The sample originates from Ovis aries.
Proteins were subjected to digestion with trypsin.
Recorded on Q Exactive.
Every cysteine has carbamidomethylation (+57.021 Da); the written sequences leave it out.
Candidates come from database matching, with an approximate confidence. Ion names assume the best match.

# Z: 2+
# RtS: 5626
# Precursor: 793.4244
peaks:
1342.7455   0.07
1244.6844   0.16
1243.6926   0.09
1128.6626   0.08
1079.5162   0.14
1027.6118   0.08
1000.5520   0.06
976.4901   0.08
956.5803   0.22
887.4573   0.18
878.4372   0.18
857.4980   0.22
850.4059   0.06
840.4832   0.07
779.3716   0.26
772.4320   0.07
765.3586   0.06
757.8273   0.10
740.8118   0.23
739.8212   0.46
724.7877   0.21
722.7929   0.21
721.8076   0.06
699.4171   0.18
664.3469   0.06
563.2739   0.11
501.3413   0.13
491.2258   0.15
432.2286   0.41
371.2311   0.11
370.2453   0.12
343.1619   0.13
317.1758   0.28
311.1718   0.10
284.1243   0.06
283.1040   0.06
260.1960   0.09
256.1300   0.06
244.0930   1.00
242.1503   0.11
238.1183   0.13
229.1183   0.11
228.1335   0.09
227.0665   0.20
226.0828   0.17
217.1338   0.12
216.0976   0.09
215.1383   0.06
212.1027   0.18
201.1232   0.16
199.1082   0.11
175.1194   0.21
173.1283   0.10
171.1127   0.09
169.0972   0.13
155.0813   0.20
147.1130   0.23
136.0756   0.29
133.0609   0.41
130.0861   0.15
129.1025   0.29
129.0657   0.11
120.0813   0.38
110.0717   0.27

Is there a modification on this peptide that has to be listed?
No, there is none to report.

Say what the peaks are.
{"129.1025": "y1-H2O", "130.0861": "y1-NH3", "147.1130": "y1", "216.0976": "a2", "226.0828": "b2-H2O", "227.0665": "b2-NH3", "244.0930": "b2", "260.1960": "y2", "343.1619": "b3", "370.2453": "y3-H2O", "371.2311": "y3-NH3", "501.3413": "y4", "840.4832": "y7-NH3", "857.4980": "y7", "956.5803": "y8", "1027.6118": "y9", "1128.6626": "y10", "1243.6926": "y11", "1342.7455": "y12"}

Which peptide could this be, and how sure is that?
DQVDTAVQDLLQLK (confidence 99%)

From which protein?
Glutamyl-prolyl-tRNA synthetase 1 (EPRS1, A0AC11B8G5), residues 932 to 945 (shared; other genes: 1).

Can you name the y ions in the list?
y1, y2, y4, y7, y8, y9, y10, y11 and y12.